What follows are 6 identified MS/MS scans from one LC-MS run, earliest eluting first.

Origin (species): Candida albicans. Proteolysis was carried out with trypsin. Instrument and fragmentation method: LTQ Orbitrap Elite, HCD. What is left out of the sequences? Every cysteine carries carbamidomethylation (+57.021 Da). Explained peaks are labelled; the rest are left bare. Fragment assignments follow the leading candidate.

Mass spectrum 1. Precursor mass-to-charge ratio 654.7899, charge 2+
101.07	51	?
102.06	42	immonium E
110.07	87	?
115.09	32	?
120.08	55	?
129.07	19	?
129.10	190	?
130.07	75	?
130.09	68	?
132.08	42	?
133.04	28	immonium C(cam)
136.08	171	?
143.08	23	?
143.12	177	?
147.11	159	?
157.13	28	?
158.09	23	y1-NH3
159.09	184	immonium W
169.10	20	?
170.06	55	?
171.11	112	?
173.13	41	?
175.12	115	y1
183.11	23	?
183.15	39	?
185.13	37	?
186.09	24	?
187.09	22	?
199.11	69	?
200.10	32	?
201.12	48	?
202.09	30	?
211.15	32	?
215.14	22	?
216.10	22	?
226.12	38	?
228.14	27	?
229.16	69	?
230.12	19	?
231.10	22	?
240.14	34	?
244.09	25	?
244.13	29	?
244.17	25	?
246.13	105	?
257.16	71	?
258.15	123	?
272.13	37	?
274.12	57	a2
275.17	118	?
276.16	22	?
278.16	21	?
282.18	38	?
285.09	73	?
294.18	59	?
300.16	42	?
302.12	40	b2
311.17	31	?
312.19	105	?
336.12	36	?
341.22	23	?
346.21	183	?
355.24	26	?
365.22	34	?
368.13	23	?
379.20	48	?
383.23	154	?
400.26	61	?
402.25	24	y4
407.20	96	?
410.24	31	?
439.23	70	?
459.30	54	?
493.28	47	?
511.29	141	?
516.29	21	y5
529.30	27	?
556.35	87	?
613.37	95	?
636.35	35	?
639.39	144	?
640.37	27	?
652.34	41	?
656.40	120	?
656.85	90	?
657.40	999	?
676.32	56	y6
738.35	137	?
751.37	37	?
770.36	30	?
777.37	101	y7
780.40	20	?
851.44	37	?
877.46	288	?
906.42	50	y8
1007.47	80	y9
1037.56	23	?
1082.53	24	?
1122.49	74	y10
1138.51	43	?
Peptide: WDTETCNGGLR, 90%
Bonds covered: 8 of 10
Residues whose order the peaks leave open: G8-L10
Further peaks fit a co-eluting peptide: GIGSNEDGSITMK (2+, m/z 654.81): 147.11 [y1]; 171.11 [b2]; 228.14 [b3]; 278.16 [y2]; 379.20 [y3]; 636.35 [y6]; 751.37 [y7]; 1138.51 [y11]

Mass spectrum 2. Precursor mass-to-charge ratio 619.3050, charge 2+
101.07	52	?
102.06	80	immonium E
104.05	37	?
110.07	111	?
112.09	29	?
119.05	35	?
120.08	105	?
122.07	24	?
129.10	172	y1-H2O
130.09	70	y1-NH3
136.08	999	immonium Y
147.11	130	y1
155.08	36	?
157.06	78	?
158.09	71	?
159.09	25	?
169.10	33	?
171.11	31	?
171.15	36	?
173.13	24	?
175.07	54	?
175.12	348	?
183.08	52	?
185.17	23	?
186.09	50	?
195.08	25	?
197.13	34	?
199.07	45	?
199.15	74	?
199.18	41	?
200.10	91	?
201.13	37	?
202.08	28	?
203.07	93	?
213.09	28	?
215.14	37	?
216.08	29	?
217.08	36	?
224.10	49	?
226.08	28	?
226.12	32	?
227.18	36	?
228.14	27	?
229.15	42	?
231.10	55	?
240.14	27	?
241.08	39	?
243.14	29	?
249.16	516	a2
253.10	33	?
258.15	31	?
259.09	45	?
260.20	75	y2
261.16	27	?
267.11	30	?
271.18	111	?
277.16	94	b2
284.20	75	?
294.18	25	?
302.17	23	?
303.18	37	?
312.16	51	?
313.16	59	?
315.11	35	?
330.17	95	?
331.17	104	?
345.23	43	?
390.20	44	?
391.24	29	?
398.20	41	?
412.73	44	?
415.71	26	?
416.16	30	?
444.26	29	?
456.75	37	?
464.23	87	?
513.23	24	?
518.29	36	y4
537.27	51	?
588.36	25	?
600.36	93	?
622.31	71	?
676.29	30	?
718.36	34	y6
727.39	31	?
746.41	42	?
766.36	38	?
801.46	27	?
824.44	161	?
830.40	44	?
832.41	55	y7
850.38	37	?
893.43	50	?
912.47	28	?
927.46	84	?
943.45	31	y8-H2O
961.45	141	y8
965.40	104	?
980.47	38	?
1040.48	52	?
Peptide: YIENAEEELK, 99%
Bonds covered: 6 of 9
Residues whose order the peaks leave open: Y1-I2, A5-E6

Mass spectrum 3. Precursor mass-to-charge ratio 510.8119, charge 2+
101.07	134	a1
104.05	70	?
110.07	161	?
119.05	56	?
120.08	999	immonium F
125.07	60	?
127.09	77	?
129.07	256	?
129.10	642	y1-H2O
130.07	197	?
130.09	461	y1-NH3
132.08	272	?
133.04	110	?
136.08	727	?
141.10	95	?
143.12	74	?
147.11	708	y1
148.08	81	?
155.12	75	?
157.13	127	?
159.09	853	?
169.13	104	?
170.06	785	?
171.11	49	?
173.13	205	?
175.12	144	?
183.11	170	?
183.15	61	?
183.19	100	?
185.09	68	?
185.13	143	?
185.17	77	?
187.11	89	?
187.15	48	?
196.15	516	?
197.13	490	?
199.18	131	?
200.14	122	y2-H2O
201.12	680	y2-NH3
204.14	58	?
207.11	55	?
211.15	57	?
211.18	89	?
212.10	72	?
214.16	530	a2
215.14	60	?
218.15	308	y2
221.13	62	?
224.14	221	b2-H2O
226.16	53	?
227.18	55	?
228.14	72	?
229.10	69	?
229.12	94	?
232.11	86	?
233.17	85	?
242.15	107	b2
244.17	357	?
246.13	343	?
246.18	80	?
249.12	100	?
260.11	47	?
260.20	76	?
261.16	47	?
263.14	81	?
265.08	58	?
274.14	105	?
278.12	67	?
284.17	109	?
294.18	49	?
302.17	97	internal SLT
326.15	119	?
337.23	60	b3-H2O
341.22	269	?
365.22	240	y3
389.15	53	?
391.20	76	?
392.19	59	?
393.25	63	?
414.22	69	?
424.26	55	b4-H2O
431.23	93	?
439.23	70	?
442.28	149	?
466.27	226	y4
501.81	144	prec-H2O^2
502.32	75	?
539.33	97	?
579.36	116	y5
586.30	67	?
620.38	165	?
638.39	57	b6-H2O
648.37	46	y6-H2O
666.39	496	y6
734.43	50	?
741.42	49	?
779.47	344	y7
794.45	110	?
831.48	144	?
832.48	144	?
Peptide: QIISLTFAK, 99%
Bonds covered: 7 of 8
Residues whose order the peaks leave open: Q1-I2

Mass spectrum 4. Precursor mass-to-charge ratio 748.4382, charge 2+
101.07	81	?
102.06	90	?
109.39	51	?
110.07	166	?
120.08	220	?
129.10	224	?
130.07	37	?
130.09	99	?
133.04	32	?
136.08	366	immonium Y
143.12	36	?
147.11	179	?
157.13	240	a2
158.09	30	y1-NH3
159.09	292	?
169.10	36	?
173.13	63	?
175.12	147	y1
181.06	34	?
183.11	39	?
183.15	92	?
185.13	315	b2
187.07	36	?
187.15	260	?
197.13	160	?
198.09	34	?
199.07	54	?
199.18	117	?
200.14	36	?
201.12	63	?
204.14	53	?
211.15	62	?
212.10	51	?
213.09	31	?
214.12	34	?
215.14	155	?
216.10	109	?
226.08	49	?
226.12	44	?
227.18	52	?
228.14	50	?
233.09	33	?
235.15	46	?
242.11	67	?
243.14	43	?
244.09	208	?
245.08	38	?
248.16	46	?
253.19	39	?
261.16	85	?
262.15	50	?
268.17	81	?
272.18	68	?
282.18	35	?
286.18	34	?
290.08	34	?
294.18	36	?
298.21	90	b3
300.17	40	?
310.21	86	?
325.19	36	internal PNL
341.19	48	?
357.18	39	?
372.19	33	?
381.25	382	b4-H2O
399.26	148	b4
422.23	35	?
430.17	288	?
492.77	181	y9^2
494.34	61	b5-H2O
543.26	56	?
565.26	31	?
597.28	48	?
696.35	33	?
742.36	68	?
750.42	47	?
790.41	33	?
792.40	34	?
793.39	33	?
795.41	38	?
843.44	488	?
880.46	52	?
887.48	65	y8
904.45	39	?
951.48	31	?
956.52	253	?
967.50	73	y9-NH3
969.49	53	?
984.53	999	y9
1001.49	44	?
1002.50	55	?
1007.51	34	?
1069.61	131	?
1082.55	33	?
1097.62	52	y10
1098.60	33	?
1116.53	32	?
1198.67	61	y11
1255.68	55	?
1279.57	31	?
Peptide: AILTIPPNLAYGPR, 99%
Bonds covered: 6 of 13
Residues whose order the peaks leave open: A1-I2, P7-P13

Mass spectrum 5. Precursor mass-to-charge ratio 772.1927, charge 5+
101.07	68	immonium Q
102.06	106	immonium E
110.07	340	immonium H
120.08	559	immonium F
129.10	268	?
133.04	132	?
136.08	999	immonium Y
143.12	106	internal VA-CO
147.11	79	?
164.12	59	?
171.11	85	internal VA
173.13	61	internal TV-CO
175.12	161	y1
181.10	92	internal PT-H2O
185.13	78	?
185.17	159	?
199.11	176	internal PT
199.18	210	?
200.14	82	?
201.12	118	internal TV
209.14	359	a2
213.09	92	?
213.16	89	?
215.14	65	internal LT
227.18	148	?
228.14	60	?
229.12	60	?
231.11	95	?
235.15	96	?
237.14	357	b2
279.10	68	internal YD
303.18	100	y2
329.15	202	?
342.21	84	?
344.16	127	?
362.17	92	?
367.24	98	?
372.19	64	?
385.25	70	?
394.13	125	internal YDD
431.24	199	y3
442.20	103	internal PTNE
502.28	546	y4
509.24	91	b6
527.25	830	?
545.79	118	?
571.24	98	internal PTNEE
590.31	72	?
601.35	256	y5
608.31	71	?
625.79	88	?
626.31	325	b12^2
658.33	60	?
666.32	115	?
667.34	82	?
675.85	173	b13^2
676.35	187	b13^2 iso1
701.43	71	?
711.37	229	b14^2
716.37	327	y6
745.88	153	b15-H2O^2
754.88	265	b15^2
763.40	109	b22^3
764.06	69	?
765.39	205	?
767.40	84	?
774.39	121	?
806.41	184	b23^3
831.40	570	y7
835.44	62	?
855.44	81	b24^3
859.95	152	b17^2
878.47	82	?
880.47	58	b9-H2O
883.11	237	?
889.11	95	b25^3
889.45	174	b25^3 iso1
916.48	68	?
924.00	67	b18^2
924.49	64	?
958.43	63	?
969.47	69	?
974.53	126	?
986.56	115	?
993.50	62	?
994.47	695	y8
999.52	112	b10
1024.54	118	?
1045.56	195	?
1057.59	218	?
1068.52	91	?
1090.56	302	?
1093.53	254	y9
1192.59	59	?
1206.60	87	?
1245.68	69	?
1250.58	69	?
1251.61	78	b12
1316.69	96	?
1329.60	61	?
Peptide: HVGTGGYLLTHDVASPLKPTNEEFTVVYDDVAQQR, 99%
Bonds covered: 22 of 34
Residues whose order the peaks leave open: H1-V2, G3-G6, Y7-T10, H11-D12, P16-L17, P19-E22
Further peaks fit a co-eluting peptide: LIASIASNAVDIVEK (2+, m/z 771.95): 147.11 [y1]; 227.18 [b2]; 385.25 [b4]; 974.53 [y9]; 1045.56 [y10]; 1245.68 [y12]

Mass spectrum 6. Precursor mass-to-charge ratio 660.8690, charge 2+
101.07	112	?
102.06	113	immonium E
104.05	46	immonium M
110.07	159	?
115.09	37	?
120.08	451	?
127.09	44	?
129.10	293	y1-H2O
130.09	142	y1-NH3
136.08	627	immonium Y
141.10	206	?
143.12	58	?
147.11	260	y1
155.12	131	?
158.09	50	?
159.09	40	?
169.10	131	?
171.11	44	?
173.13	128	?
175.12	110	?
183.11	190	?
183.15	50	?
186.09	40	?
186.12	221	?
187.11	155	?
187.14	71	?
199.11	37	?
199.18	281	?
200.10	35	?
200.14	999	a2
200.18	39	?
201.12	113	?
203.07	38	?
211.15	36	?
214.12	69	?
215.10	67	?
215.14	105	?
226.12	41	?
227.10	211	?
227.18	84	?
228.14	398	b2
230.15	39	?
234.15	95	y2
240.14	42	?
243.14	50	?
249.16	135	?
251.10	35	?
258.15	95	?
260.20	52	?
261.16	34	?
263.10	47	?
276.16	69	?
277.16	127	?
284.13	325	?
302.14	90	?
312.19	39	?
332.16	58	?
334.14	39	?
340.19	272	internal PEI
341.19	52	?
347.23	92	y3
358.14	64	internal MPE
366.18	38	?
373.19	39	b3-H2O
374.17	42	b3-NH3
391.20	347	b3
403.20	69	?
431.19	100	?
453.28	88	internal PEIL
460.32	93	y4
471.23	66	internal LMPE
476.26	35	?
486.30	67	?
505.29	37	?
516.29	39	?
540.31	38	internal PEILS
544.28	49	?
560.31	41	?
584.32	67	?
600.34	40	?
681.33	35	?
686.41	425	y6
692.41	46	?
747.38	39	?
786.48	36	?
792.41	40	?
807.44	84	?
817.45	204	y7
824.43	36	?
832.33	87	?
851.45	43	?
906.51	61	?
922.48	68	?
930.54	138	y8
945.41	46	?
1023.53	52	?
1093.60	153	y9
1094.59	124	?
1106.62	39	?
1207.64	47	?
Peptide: NLYLMPEILSK, 99%
Bonds covered: 8 of 10
Residues whose order the peaks leave open: N1-L2, P6-E7